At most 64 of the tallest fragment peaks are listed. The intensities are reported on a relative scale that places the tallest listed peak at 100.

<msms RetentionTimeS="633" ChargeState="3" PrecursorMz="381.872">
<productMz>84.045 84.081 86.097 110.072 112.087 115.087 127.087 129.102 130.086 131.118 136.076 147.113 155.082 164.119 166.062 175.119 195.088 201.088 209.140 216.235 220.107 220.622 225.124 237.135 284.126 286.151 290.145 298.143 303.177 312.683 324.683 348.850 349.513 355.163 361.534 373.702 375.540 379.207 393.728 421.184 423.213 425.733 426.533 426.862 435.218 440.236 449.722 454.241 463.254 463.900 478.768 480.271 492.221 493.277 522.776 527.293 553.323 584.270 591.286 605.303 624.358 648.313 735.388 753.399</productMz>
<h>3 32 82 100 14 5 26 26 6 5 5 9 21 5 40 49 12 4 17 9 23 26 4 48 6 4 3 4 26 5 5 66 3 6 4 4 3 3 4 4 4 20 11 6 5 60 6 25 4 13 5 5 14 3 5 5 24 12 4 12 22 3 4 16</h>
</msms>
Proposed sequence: VHGPEALHQR (confident, 99%)
Calculated monoisotopic mass: 1142.5945 Da | Bonds covered: 9 of 9 | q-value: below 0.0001 | From protein: Suppressor of fused-like domain-containing protein (FRAAL6075, Q0RCX5) | Protein positions: 174-183 | Measured neutral mass: 1142.594 Da
Peak annotations: {"imm. E-H2O": 84.045, "imm. L/I": 86.097, "imm. H": 110.072, "imm. R-NH3": 112.087, "internal GP-CO": 127.087, "internal GP": 155.082, "y1+": 175.119, "internal HG": 195.088, "internal EA": 201.088, "a2+": 209.140, "y3++": 220.622, "b2+": 237.135, "internal GPE": 284.126, "y2-NH3+": 286.151, "y2+": 303.177, "y5++": 312.683, "y9+++": 348.850, "internal GPEA": 355.163, "internal LHQ": 379.207, "internal HGPE": 421.184, "y3-NH3+": 423.213, "y7++": 425.733, "y3+": 440.236, "y8++": 454.241, "y9++": 522.776, "y4+": 553.323, "b6+": 591.286, "y5+": 624.358, "y6-H2O+": 735.388, "y6+": 753.399}

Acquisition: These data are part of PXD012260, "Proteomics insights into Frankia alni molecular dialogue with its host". The sample comes from Frankia alni ACN14a. Sample details: strain: ACN14a. Peptides were produced with trypsin as the protease. These spectra were measured on Q Exactive.